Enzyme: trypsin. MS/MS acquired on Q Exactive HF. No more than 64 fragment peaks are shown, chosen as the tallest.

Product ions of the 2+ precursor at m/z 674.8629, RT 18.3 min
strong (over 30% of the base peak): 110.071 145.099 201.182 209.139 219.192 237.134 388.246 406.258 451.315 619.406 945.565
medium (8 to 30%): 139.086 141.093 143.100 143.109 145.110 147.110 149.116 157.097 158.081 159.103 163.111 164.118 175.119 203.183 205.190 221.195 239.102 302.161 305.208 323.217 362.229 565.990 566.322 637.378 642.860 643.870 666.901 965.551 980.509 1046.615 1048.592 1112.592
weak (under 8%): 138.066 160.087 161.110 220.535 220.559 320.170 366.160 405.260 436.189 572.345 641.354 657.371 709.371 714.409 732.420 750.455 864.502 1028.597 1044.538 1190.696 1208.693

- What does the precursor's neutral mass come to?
  That works out to 1347.711 Da: (m/z − 1.00728) × 2.

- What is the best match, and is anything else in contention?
  HVM(ox)TNLGEK(itraq8)
Probability: 99%

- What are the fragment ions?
  immonium H = 110.071; a2 = 209.139; b2 = 237.134; cleaved tag = 305.208; b3-CH4SO = 320.170; b3-H2O = 366.160; y1 = 451.315; y3 = 637.378; p-CH4SO²⁺ = 642.860; y4 = 750.455; y5 = 864.502; y6 = 965.551; y7-CH4SO = 1048.592; y7 = 1112.592

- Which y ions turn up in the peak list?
  y1, y3, y4, y5, y6 and y7.

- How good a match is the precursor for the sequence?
  From the calculated m/z, 674.8634, an error of -0.8 ppm follows.